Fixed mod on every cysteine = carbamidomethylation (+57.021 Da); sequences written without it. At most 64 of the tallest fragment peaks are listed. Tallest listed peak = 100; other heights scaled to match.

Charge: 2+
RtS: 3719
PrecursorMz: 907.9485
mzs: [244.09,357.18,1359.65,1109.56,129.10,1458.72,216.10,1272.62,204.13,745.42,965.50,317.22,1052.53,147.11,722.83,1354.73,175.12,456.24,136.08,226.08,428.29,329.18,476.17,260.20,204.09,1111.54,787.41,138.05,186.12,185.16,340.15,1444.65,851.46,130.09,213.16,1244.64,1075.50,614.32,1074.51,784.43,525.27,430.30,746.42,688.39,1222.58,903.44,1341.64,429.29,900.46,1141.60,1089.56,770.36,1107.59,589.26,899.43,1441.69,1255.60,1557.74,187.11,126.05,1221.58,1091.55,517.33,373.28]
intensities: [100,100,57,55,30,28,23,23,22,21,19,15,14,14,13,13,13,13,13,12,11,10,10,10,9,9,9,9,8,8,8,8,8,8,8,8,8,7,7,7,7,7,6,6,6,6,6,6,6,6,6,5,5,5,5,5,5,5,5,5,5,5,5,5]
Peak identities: 129.10: y1-H2O, 130.09: y1-NH3, 136.08: imm. Y, 147.11: y1, 185.16: internal IV-CO, 186.12: y2-H2O, 187.11: y2-NH3, 204.13: y2, 213.16: internal IV, 216.10: a2, 226.08: b2-H2O, 244.09: b2, 317.22: y3, 329.18: a3, 340.15: b3-NH3, 357.18: b3, 430.30: y4, 456.24: b4, 517.33: y5, 525.27: b5-H2O, 688.39: y7, 745.42: y8, 899.43: parent-NH3++, 965.50: y10, 1052.53: y11, 1091.55: y12-H2O, 1109.56: y12, 1272.62: y13, 1341.64: y14-H2O, 1359.65: y14, 1441.69: y15-NH3, 1458.72: y15
Assignment: NEIVSYGSGYGGNSLLGK
Confidence: very high
PTMs: none; Error: -1.2 ppm; Explained intensity: 73%; Cleavages seen: 14 of 17; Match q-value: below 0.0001; Protein match: Phosphoenolpyruvate carboxykinase [GTP] (100115526, A0A7M7G288); Position in protein: 330-347; Organism: Nasonia vitripennis

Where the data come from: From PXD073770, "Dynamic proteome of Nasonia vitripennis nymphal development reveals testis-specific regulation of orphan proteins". The sample originates from Nasonia vitripennis. Proteins were cut into peptides with trypsin. Acquisition was done on Q Exactive HF.